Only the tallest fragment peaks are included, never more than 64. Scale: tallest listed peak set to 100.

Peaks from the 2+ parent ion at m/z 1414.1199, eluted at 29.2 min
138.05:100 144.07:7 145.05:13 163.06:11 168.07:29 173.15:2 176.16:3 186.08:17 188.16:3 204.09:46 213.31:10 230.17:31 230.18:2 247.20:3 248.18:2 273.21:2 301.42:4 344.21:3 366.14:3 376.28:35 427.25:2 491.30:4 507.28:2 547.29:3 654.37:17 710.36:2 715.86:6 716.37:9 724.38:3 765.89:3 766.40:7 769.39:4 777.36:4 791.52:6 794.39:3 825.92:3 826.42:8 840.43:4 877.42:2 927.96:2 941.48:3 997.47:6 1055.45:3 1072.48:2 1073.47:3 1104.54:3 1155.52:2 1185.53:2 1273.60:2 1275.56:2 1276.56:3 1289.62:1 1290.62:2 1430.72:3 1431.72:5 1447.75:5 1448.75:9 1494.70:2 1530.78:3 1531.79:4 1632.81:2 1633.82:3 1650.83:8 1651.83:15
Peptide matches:
1. (+229.16)-N(+1378.48)YTADYDK(+229.16) picked at isotope +1 (probable)
Formula: C111[13C]8H186N14[15N]2O61 | Theoretical neutral mass: 2825.2153 Da | Bond coverage: 7 of 7 | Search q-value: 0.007
Annotation: 376.28 -> y1 +K(+229.16) | 491.30 -> y2 +D | 654.37 -> y3 +Y | 769.39 -> y4 +D | 840.43 -> y5 +A | 941.48 -> y6 +T | 1104.54 -> y7 +Y | 344.21 -> b1 +(+229.16)-N | 507.28 -> b2 +Y | 794.39 -> b5 +TAD | 1072.48 -> b7 +YD | 777.36 -> b5-NH3 | 1055.45 -> b7-NH3 | 766.40 -> a5 | 138.05 -> HexNAc fragment | 144.07 -> HexNAc fragment | 168.07 -> HexNAc-2H2O | 186.08 -> HexNAc-H2O | 204.09 -> HexNAc | 366.14 -> HexHexNAc | 724.38 -> Y0++ | 825.92 -> Y1++ | 1447.75 -> Y0 | 1650.83 -> Y1 | 230.17 -> tag ion | 826.42 -> Y1++ isotope | 1448.75 -> Y0 isotope | 1651.83 -> Y1 isotope

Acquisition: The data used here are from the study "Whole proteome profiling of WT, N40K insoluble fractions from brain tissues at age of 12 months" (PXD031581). Species sampled: Mus musculus. Recorded for this sample: run type: fraction series; material: hippocampus; time: 12 months of age; extract: RIPA-insoluble fraction (8 M urea, 2% SDS); tmt mix: wild type and N40K transgenic; fraction: 29. The protease used was trypsin. Instrument: Q Exactive HF (fragmentation by HCD).